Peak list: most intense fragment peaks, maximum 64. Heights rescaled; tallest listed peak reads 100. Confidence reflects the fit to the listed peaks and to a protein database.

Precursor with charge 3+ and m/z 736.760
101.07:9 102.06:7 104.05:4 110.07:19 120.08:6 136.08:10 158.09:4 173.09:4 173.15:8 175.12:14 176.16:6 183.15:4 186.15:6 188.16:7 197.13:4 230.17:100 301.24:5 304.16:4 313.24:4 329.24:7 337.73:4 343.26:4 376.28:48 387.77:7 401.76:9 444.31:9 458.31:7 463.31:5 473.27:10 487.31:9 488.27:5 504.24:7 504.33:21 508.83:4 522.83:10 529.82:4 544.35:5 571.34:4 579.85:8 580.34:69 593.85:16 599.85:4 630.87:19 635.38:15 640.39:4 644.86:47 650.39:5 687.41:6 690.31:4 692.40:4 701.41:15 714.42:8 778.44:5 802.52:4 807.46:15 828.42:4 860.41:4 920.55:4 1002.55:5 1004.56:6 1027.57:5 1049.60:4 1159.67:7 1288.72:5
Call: (+229.16)-SK(+229.16)QLEDELATMQK(+229.16) (0.99)
Modified residues: a TMT 6/10/11-plex tag on the N-terminus, a TMT 6/10/11-plex tag on K2 and a TMT 6/10/11-plex tag on K13
Matched intensity: 62%
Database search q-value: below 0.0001
Species: Mus musculus
Neutral mass: 2207.258 Da
Order not shown by the fragments: S1-K2, A9-T10
Assigned peaks: y1 +K(+229.16) = 376.28 | y2 +Q = 504.33 | y3 +M = 635.38 | y5 +AT = 807.46 | y6 +L = 920.55 | y7 +E = 1049.60 | b2(2+) +(+229.16)-SK(+229.16) = 337.73 | b3 +Q = 802.52 | b3(2+) = 401.76 | b4(2+) +L = 458.31 | b5(2+) +E = 522.83 | b6 +D = 1159.67 | b6(2+) = 580.34 | b7 +E = 1288.72 | b7(2+) = 644.86 | b8(2+) +L = 701.41 | y2-17 = 487.31 | b6-18(2+) = 571.34 | b8-18(2+) = 692.40 | b10-18(2+) = 778.44 | internal AT = 173.09 | Imm-Q = 101.07 | Imm-E = 102.06 | Imm-M = 104.05 | cleaved tag = 230.17

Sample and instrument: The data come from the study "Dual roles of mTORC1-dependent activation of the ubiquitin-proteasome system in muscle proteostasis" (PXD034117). Organism(s): Mus musculus. Conditions of this sample: material: skeletal muscle. Protein digestion was performed with trypsin. Spectra were acquired on Q Exactive HF.